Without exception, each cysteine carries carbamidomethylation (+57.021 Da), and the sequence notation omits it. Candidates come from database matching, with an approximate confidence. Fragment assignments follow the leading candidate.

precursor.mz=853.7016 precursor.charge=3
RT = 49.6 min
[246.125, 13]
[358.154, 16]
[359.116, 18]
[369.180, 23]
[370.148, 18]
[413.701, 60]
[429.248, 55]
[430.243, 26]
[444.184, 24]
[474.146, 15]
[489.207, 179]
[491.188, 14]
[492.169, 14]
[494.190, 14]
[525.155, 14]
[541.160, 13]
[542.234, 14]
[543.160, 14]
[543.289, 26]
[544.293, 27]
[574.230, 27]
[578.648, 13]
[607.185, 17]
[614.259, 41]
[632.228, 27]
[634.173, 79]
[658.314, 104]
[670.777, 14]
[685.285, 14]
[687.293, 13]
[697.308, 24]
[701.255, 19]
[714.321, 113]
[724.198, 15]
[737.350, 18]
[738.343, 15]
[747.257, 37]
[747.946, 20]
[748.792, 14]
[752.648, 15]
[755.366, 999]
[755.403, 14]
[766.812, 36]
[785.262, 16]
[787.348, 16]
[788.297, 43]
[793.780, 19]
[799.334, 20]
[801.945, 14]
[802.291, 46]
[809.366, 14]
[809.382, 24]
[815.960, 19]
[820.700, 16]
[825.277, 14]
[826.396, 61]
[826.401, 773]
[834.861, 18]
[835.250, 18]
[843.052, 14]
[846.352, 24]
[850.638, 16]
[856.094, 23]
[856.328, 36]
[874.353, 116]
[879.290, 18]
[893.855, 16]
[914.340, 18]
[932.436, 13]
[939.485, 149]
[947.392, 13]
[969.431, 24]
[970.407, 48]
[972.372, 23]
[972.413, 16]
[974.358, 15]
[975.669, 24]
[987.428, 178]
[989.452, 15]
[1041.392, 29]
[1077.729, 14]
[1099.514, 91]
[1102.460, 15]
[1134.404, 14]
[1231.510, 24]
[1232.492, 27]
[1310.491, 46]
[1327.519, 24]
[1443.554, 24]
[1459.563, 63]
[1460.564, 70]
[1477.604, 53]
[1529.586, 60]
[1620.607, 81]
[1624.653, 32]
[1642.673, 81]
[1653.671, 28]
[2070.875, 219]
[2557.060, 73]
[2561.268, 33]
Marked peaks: 429.248 (y(4)), 543.289 (y(5)), 658.314 (y(6)), 755.366 (y(7)), 826.401 (y(8)), 413.701 (y(8)++), 939.485 (y(9)), 1099.514 (y(10)), 2070.875 (y(18)), 489.207 (b(4)), 714.321 (b(6)), 874.353 (b(7)), 987.428 (b(8)), 1102.460 (b(9)), 1231.510 (b(10)), 1460.564 (b(12)), 1620.607 (b(13)), 737.350 (y(7)-H2O), 738.343 (y(7)-NH3), 369.180 (y(7)-H2O++), 809.382 (y(8)-NH3), 834.861 (y(15)-NH3++), 370.148 (b(3)-H2O), 856.328 (b(7)-H2O), 969.431 (b(8)-H2O), 970.407 (b(8)-NH3), 1327.519 (b(11)-H2O), 1443.554 (b(12)-NH3), 246.125 (a(2)), 846.352 (a(7)), 359.116 (int DEN), 474.146 (int DEND), 614.259 (int PQCID)
Peptide call: WSNTPQCIDENDCIAPDNPNAK [0.99]
PTMs: only the fixed ones | Molecular formula: C105H159N31O40S2 | Error: +1.1 ppm | Share of listed intensity explained: 68% | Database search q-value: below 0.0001 | Precursor neutral mass: 2558.083 Da | Residues the ladder does not order: W1-T4, P5-Q6, N11-D12, P19-K22

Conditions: The digestion used trypsin. The data come from timsTOF Pro.